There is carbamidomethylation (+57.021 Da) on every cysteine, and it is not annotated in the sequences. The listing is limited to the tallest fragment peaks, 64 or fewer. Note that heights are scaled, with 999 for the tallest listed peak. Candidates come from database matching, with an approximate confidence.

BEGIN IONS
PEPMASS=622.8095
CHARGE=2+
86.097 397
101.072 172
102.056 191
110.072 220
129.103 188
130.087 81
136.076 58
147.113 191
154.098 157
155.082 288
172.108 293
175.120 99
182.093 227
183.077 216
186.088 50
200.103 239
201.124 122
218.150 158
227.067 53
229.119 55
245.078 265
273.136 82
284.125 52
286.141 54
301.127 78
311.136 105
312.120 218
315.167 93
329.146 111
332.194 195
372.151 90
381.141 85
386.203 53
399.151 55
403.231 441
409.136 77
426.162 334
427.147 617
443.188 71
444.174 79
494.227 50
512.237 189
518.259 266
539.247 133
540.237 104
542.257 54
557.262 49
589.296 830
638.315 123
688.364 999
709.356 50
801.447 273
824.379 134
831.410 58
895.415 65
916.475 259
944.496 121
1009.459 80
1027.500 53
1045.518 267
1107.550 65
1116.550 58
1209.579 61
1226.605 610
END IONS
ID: QAEDIVADANAK
Probability correct: 0.99
Mods: none
Cleavages seen: 11 of 11
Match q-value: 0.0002
Protein: Chromosome partition protein Smc (smc2, A0ABY3YY89)
Organism: Streptomyces rimosus
Neutral mass: 1243.604 Da
Order taken from the database: none
Assignments:
mz,ion
147.113,y1+
218.150,y2+
332.194,y3+
403.231,y4+
518.259,y5+
589.296,y6+
688.364,y7+
801.447,y8+
916.475,y9+
1045.518,y10+
1116.550,y11+
200.103,b2+
329.146,b3+
444.174,b4+
557.262,b5+
129.103,y1-H2O+
130.087,y1-NH3+
201.124,y2-NH3+
315.167,y3-NH3+
386.203,y4-NH3+
1027.500,y10-H2O+
182.093,b2-H2O+
183.077,b2-NH3+
311.136,b3-H2O+
312.120,b3-NH3+
426.162,b4-H2O+
427.147,b4-NH3+
539.247,b5-H2O+
540.237,b5-NH3+
638.315,b6-H2O+
709.356,b7-H2O+
824.379,b8-H2O+
895.415,b9-H2O+
1009.459,b10-H2O+
101.072,a1+
172.108,a2+
186.088,internal-AN
227.067,internal-ED-H2O
229.119,internal-DI
245.078,internal-ED
286.141,internal-VAD
372.151,internal-ADAN
86.097,imm. L/I
102.056,imm. E

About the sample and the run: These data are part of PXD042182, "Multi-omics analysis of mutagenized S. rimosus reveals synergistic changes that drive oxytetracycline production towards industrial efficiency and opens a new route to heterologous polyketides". Sampled organism(s): Streptomyces rimosus subsp. rimosus. Multi-omics comparison of wild-type Streptomyces rimosus with a classical-mutagenesis oxytetracycline hyperproducer, and a derivative in which the oxytetracycline cluster was deleted, grown in mannitol minimal medium. Label-free proteomes were taken during the oxytetracycline production phase (24 h) in biological triplicates. The runs here are MaxQuant peak-list partitions that each contain spectra from all samples. The proteins underwent trypsin digestion. Recorded on Q Exactive HF. Fragment m/z values are singly charged equivalents where a charge could be assigned, and as recorded otherwise.